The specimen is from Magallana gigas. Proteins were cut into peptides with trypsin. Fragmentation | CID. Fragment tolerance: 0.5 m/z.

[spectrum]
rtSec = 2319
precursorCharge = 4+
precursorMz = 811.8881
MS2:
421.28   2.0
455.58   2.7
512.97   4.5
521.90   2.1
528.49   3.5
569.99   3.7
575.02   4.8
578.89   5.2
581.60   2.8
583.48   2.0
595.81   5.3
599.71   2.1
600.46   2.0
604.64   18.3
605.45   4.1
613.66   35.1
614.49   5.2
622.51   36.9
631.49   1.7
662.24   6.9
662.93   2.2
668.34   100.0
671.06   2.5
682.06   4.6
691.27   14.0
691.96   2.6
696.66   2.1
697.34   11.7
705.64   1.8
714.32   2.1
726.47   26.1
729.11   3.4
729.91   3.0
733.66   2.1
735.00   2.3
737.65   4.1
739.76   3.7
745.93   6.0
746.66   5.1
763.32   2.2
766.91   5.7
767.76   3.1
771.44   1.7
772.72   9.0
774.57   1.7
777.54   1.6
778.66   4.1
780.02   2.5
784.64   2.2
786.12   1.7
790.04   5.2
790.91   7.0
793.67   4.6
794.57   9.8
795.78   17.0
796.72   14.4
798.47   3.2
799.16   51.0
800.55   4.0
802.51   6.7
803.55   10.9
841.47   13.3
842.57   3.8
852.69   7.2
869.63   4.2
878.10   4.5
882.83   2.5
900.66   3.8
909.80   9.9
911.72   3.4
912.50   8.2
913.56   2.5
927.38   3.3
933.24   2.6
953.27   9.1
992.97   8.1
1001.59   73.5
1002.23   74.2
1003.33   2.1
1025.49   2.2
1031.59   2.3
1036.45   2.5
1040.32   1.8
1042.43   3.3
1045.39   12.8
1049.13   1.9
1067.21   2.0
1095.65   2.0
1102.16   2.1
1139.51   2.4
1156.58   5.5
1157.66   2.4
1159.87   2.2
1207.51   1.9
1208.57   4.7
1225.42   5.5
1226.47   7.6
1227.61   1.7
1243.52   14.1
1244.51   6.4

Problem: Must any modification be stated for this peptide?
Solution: No, none.

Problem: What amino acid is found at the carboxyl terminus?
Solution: Arginine, written R.

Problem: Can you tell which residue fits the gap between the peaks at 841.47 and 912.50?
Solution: The step is 71.03; alanine (A) has residue mass 71.04 and matches it.

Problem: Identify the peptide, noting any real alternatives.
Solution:
#1 QIRDSPDDDNSPSNNVQTIHVAPTDNAAPR | 0.99

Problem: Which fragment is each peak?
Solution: 622.51 b11(2+), 668.34 y19(3+), 697.34 b6, 726.47 y7-18, 795.78 y15(2+), 841.47 y8, 842.57 y8 iso1, 909.80 y17(2+), 912.50 y9, 913.56 y9 iso1, 927.38 b8, 953.27 y18(2+), 1001.59 y19(2+), 1042.43 b9, 1045.39 y20(2+), 1156.58 b10, 1157.66 b10 iso1, 1243.52 b11, 1244.51 b11 iso1

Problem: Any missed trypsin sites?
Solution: After R3; 1 in total.

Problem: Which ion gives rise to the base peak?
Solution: At m/z 668.34 the ion is y19(3+), which denotes the last 19 residues (PSNNVQTIHVAPTDNAAPR), charge 3+.